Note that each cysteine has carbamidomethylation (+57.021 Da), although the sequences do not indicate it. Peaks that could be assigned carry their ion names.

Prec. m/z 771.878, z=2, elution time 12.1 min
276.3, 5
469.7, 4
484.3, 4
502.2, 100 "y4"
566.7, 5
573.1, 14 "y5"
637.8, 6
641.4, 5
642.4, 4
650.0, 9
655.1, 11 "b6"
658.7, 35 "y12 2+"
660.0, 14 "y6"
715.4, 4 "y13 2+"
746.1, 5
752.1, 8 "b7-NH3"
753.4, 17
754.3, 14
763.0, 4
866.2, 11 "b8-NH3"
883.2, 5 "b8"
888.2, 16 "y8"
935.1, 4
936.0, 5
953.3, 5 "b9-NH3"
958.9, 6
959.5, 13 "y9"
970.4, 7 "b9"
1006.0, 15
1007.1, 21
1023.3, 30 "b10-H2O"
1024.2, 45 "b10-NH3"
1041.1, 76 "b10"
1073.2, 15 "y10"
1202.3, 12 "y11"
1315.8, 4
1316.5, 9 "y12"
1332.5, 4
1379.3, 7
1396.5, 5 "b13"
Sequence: LINENANNSAPEEK 99%
Mods: none
Chemical formula: C63H103N19O26
Calculated monoisotopic mass: 1541.7322 Da
Matched intensity: 75%
Taxon: Trichococcus patagoniensis
Observed mass: 1541.741 Da

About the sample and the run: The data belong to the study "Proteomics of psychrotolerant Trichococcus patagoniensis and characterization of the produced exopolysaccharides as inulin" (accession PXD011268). Biological source: Trichococcus patagoniensis. Sample details: strain: DSM 18806T; material: cells; treatment: growth at 0 °C; extract: French press lysate, in-gel tryptic digest; fraction: gel slice c. The digest was prepared with trypsin. Spectra from LTQ Orbitrap, fragmentation method CID. Low-resolution MS/MS; allow 0.5 m/z on fragment masses.